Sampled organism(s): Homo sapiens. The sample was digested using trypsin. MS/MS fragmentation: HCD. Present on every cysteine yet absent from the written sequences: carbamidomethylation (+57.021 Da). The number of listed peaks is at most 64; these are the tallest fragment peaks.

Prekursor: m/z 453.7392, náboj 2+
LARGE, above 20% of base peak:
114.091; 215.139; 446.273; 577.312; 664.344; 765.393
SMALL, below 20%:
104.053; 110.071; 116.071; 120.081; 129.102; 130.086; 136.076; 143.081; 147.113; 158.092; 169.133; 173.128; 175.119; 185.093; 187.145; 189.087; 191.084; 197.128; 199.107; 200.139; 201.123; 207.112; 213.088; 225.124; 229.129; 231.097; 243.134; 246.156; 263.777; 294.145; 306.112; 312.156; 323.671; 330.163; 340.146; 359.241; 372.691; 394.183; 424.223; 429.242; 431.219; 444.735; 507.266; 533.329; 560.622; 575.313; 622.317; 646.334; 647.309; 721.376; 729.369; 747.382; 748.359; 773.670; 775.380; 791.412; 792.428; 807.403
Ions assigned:
ion	m/z
y1 +R	175.119
y2 +A	246.156
y3 +L	359.241
y4 +S	446.273
y5 +M	577.312
y6 +S	664.344
y7 +T	765.393
b2 +(+42.01)-VT	243.134
b3 +S	330.163
y1-NH3	158.092
y2-NH3	229.129
y4-NH3	429.242
y6-H2O	646.334
y6-H2O 2+	323.671
y7-H2O	747.382
b2-H2O	225.124
b3-H2O	312.156
a1	114.091
a2	215.139
parent-H2O 2+	444.735
internal-SL-CO	173.128
internal-TS	189.087
internal-SL	201.123
internal-SMS	306.112
immonium M	104.053
Ranked matches:
1. (+42.01)-VTSMSLAR: 0.99
Elemental formula: C37H67N11O13S
Monoisotopic mass: 905.4641 Da
Mass error: -0.2 ppm
Matched intensity: 78%
Cleavages seen: 7 of 7
Protein match: Putative phospholipase B-like 2 (PLBD2, Q8NHP8)
Residues: 535-542
Measured neutral mass: 905.464 Da